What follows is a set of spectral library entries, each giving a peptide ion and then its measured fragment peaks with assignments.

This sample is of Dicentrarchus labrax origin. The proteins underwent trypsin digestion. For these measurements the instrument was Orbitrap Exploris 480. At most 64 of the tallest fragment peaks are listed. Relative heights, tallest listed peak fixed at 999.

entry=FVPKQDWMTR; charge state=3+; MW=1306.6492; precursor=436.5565
#mz | Int. | assignment
120.0807 | 999 | imm(F)
125.0706 | 22 | 
129.1022 | 902 | 
130.0654 | 46 | 
130.0861 | 29 | 
133.0439 | 22 | 
136.0764 | 43 | 
147.1126 | 45 | 
158.0925 | 33 | y1-NH3+
159.0921 | 71 | imm(W)
169.1341 | 70 | int VP-CO
175.1189 | 183 | y1+
197.1277 | 22 | int VP
211.1440 | 23 | 
212.1042 | 31 | 
212.1398 | 20 | 
219.1491 | 756 | a2+
225.1001 | 42 | 
226.1547 | 187 | int PK
230.1499 | 37 | 
236.6483 | 55 | b4++
247.1441 | 88 | b2+
260.1379 | 53 | 
276.1671 | 79 | y2+
277.6551 | 34 | 
288.2043 | 67 | 
291.1677 | 21 | 
294.1832 | 42 | 
299.6692 | 51 | 
322.1891 | 44 | 
324.1692 | 25 | 
338.1850 | 39 | 
354.2141 | 51 | int PKQ
354.5106 | 55 | y8+++
359.2423 | 95 | 
371.1858 | 25 | 
397.7323 | 32 | 
402.2140 | 20 | 
407.2055 | 101 | y3+
413.2322 | 24 | 
418.7233 | 26 | 
427.7288 | 42 | 
428.2220 | 22 | 
446.2724 | 39 | 
452.2371 | 24 | 
469.2396 | 54 | int PKQD
474.2237 | 30 | y7-NH3++
482.7367 | 174 | y7++
495.2265 | 23 | 
522.2658 | 29 | 
522.7487 | 48 | y8-NH3++
531.2626 | 406 | y8++
554.2935 | 28 | 
580.8006 | 28 | y9++
593.2860 | 182 | y4+
598.3304 | 255 | 
625.3091 | 40 | 
697.4031 | 22 | 
708.3109 | 158 | y5+
741.3812 | 28 | 
794.4597 | 96 | 
819.3477 | 66 | y6-NH3+
836.3705 | 578 | y6+
964.4670 | 118 | y7+
Est. probability: 99%